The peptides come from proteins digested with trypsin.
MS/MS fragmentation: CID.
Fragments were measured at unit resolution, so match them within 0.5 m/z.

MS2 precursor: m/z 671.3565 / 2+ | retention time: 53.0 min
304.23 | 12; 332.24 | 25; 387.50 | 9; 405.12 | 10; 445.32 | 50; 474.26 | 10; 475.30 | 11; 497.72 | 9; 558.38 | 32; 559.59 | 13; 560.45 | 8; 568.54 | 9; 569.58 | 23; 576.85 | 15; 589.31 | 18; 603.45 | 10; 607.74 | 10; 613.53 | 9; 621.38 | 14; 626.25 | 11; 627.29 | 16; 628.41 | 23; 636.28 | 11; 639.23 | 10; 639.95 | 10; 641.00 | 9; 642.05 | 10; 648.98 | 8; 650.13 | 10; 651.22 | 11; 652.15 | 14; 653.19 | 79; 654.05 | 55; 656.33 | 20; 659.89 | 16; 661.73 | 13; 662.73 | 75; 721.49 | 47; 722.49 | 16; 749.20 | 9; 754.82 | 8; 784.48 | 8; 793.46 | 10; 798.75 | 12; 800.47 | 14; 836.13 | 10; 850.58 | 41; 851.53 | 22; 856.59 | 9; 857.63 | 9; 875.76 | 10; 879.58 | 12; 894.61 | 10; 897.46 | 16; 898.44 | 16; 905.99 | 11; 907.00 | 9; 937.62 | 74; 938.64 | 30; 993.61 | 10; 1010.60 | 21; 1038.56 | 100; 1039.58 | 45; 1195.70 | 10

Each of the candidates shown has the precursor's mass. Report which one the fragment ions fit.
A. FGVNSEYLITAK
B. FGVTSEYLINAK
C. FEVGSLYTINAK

Chosen: B (FGVTSEYLINAK). Looking at matched b and y ions, we get 4 for A, 15 for B and 5 for C.

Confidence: 0.99
Identified fragments: 304.23 (b3); 332.24 (y3); 405.12 (b4); 445.32 (y4); 474.26 (b5-H2O); 558.38 (y5); 569.58 (y10 2+); 621.38 (b6); 662.73 (precursor-H2O 2+); 721.49 (y6); 722.49 (y6 iso1); 784.48 (b7); 850.58 (y7); 851.53 (y7 iso1); 897.46 (b8); 937.62 (y8); 938.64 (y8 iso1); 1010.60 (b9); 1038.56 (y9); 1039.58 (y9 iso1); 1195.70 (b11)